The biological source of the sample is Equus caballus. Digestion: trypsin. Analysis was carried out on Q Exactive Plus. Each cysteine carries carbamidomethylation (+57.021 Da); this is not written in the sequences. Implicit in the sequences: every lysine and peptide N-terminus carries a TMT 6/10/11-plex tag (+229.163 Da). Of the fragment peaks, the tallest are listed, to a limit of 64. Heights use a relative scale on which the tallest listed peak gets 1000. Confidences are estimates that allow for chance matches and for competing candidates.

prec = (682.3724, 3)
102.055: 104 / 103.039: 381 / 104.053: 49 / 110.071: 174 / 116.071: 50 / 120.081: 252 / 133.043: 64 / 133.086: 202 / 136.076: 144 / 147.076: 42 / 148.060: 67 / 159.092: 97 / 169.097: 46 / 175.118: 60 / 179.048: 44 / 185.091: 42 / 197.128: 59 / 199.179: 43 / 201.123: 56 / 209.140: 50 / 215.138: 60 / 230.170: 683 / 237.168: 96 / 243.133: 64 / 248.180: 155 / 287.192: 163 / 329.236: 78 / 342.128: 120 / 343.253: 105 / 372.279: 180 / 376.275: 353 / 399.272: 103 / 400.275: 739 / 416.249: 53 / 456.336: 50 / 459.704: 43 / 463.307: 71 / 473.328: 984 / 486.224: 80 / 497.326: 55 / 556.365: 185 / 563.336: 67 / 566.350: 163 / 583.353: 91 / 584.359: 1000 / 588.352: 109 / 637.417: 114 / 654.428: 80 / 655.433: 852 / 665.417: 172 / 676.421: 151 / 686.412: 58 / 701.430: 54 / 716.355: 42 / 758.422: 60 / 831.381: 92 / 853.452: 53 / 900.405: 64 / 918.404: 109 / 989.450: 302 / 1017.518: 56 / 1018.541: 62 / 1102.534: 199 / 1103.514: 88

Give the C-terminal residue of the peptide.
Lysine, i.e. K.

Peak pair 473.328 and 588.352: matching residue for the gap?
They sit 115.024 apart, and that matches aspartate (D) (residue mass 115.027).

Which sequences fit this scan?
WNGEDSALLELDPK
Estimated probability: 0.99

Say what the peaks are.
{"imm E": 102.055, "imm W": 159.092, "tag ion": 230.170, "y2²⁺": 237.168, "y1": 376.275, "b1": 416.249, "y2": 473.328, "y3": 588.352, "b4": 716.355, "b5": 831.381, "b6-H2O": 900.405, "b6": 918.404, "b7": 989.450, "b8": 1102.534}

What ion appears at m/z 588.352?
m/z: 588.352 | Ion: y3 | Description: the last 3 residues (DPK), charge 1+

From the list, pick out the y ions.
y1, y2 and y3.